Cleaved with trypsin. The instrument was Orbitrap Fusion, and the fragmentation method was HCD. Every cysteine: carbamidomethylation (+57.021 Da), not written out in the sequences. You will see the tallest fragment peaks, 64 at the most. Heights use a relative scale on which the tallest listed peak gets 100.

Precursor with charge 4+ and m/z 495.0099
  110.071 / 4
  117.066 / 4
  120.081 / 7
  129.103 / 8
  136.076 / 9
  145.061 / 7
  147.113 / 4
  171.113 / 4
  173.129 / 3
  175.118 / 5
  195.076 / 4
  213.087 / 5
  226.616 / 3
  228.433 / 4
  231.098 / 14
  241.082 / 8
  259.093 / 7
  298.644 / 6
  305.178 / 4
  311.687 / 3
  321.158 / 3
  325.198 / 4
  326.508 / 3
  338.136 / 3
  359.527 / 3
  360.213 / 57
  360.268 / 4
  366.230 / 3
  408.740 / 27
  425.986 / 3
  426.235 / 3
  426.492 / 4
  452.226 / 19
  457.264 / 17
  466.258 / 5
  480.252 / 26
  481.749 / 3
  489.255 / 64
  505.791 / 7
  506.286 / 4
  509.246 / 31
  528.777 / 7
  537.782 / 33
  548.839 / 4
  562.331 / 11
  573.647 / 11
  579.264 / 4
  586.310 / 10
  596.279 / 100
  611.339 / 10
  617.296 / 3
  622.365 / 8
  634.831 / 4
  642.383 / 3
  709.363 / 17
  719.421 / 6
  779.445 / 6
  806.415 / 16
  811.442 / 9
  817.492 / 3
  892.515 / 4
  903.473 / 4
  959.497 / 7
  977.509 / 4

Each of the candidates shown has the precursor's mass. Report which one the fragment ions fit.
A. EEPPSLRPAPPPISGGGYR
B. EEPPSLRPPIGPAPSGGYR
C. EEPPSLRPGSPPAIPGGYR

A (EEPPSLRPAPPPISGGGYR). Matched b and y fragment ions: 17 for A, 6 for B and 6 for C.

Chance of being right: 0.99
Fragment ions: y6+ at 596.279, b9++ at 489.255, b10++ at 537.782, y5+ at 509.246, b9-H2O++ at 480.252, y4+ at 452.226, y7+ at 709.363, y8+ at 806.415, a2+ at 231.098, y17+++ at 573.647, b11++ at 586.310, y16++ at 811.442, imm Y at 136.076, b2-H2O+ at 241.082, int(PSLRPA) at 622.365, b2+ at 259.093, b9-H2O+ at 959.497, b10-H2O++ at 528.777, int(SG) at 145.061, y6++ at 298.644, y1+ at 175.118, int(RPA) at 325.198, y9+ at 903.473, b12++ at 634.831, int(SG-CO) at 117.066, b9+ at 977.509, y4++ at 226.616, b3-H2O+ at 338.136, y2-NH3+ at 321.158